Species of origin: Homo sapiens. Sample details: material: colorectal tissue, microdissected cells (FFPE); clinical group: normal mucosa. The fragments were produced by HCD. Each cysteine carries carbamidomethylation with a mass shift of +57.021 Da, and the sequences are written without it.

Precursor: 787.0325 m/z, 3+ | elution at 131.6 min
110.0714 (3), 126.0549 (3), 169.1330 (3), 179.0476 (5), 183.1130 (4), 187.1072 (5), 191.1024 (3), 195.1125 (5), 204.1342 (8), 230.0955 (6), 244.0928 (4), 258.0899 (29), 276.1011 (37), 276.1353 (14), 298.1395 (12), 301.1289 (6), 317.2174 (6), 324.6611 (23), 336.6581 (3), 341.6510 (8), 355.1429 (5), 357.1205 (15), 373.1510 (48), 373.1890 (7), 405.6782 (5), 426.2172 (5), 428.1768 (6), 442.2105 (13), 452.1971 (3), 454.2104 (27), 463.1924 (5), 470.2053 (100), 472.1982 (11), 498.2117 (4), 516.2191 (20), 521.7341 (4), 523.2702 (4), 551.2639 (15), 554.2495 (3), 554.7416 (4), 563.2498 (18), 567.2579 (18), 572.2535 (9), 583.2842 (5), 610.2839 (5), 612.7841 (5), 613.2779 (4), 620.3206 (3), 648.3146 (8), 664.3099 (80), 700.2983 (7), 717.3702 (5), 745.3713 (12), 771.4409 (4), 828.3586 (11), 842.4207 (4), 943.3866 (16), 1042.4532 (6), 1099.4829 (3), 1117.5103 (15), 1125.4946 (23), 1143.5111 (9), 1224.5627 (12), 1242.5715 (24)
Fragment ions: [(110.0714, "immonium H"), (179.0476, "y1"), (195.1125, "int PP"), (244.0928, "int QD"), (258.0899, "y2-H2O"), (276.1011, "y2"), (301.1289, "b2"), (341.6510, "b6-H2O^2+"), (355.1429, "y3-H2O"), (373.1510, "y3"), (405.6782, "b7-H2O^2+"), (428.1768, "int PSQD"), (452.1971, "y4-H2O"), (454.2104, "int VPCP"), (463.1924, "b8-H2O^2+"), (470.2053, "y4"), (472.1982, "b8^2+"), (498.2117, "b4-H2O"), (516.2191, "b4"), (521.7341, "b9^2+"), (551.2639, "int PCPVP"), (563.2498, "b10-H2O^2+"), (567.2579, "y5"), (572.2535, "b10^2+"), (612.7841, "b11-H2O^2+"), (613.2779, "b5"), (648.3146, "int PCPVPP"), (664.3099, "y6"), (700.2983, "b6"), (828.3586, "b7"), (943.3866, "b8"), (1042.4532, "b9"), (1117.5103, "y10"), (1125.4946, "b10-H2O"), (1143.5111, "b10"), (1224.5627, "b11-H2O"), (1242.5715, "b11")]
Match: HYTNPSQDVTVPCPVPPPPPC - 99%
PTMs: only the fixed ones; Calculated monoisotopic mass: 2358.0773 Da; Bond coverage: 15 of 20